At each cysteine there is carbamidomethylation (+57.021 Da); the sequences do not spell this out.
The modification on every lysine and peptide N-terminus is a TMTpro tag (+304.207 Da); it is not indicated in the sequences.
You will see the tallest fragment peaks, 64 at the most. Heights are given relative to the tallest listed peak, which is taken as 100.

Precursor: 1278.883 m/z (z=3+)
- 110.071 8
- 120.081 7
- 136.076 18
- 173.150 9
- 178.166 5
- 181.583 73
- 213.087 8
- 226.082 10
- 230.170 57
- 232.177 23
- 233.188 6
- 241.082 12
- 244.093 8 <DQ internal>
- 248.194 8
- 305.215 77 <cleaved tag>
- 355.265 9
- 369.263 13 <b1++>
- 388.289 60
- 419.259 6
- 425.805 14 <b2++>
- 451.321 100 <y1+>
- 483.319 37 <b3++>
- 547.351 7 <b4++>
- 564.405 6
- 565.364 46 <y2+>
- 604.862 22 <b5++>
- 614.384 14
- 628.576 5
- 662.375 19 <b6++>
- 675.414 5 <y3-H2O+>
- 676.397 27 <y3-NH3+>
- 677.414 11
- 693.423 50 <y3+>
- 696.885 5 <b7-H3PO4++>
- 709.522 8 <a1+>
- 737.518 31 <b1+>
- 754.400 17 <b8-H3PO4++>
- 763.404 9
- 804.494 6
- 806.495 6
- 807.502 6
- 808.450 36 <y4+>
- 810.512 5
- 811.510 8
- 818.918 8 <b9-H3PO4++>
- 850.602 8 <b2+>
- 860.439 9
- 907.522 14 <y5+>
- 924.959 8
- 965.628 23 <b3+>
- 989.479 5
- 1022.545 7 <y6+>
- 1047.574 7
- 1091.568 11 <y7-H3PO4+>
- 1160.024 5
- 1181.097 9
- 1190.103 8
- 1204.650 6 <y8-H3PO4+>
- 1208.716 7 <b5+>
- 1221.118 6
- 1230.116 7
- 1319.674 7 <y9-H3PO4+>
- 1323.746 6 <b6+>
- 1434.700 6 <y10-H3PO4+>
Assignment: KIDQDDS(ph)DET(ph)EEEDDLS(ph)DVDQNK
Reliability: very high
Lower-ranked matches: -
PTMs: phosphorylation on S7, phosphorylation on T10 and phosphorylation on S17 | Chemical formula: C129[13C]21H242N31[15N]6O72P3 | Monoisotopic mass: 3833.6152 Da | Intensity explained: 57% | Organism: Plasmodium falciparum | Measured neutral mass: 3833.627 Da

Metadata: The sample was sourced from Plasmodium falciparum 3D7. The sample: strain: 3D7; material: schizonts; treatment: compound 2 for 2 h then washout for 15 min; extract: phosphopeptides (SMOAC TiO2 and Fe-NTA), high pH reversed-phase fraction; tmt mix: PKG-GFP control, pkg T695A and pkg T695E lines (rapamycin treated), 3 biological x 2 technical replicates; fraction: 4. Cleavage enzyme: trypsin. Run on Orbitrap Eclipse, fragmented with HCD.